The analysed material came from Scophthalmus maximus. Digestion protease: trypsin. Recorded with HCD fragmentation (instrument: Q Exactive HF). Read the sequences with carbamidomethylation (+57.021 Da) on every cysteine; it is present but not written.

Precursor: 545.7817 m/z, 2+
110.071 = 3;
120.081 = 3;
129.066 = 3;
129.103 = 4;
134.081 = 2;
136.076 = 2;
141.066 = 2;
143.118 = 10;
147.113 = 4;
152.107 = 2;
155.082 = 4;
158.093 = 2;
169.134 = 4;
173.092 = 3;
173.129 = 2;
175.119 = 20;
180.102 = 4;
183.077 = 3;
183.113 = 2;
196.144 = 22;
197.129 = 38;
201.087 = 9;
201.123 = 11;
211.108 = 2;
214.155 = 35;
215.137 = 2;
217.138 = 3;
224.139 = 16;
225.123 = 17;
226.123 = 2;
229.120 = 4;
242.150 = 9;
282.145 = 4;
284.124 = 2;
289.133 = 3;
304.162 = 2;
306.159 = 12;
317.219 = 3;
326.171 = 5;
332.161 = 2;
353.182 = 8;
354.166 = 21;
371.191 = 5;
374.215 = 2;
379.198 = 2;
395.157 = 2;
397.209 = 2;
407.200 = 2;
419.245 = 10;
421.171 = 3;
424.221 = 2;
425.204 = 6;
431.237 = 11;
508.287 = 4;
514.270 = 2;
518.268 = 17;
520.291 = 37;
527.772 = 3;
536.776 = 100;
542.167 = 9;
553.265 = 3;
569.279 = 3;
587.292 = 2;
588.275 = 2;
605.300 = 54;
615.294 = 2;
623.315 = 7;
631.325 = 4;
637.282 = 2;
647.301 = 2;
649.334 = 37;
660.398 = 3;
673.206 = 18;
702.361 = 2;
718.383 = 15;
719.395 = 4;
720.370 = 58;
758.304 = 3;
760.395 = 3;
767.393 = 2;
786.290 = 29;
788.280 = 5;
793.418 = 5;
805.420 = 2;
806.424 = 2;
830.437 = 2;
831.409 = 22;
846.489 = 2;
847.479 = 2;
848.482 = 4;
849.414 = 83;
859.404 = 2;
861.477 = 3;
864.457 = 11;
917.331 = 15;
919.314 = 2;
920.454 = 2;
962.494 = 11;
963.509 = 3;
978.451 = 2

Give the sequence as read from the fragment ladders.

Neutral mass 1089.549 Da (precursor m/z 545.7817, 2+).

y series, read from the C-terminus, beginning at water plus a proton (19.018):
y1 175.119: +156.101 = R
y2 306.159: +131.040 = M
y3 419.245: +113.086 = L/I
y4 520.291: +101.046 = T
y5 649.334: +129.043 = E
y6 720.370: +71.036 = A
y7 849.414: +129.044 = E
y8 962.494: +113.080 = L/I
From: last y ion; to: whole peptide (MH+); difference: 128.06 = Q

b-ion series, N-terminus onward, starting at 1.007 (a proton):
b2 242.150: +241.143 = maybe L/I + Q; order not shown
b3 371.191: +129.041 = E

The matched peptide is QLEAETLMR, calculated mass 1089.549 Da. Note that the steps do not separate L from I.

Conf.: very strong, 99%
What each peak is: 175.119 y1 +R | 306.159 y2 +M | 419.245 y3 +L | 520.291 y4 +T | 649.334 y5 +E | 720.370 y6 +A | 849.414 y7 +E | 962.494 y8 +L | 242.150 b2 +QL | 371.191 b3 +E | 158.093 y1-17 | 289.133 y2-17 | 631.325 y5-18 | 702.361 y6-18 | 831.409 y7-18 | 224.139 b2-18 | 225.123 b2-17 | 353.182 b3-18 | 354.166 b3-17 | 424.221 b4-18 | 553.265 b5-18 | 767.393 b7-18 | 214.155 a2 | 536.776 parent-18^2 | 173.092 int EA-28 | 183.077 int EA-18 | 197.129 int TL-18 | 201.087 int EA | 215.137 int TL
Likely co-fragmented peptide: DCHEMLMISSGQAR (3+), giving 374.215 y3 | 431.237 y4 | 518.268 y5 | 542.167 b4 | 605.300 y6 | 673.206 b5 | 718.383 y7 | 786.290 b6 | 917.331 b7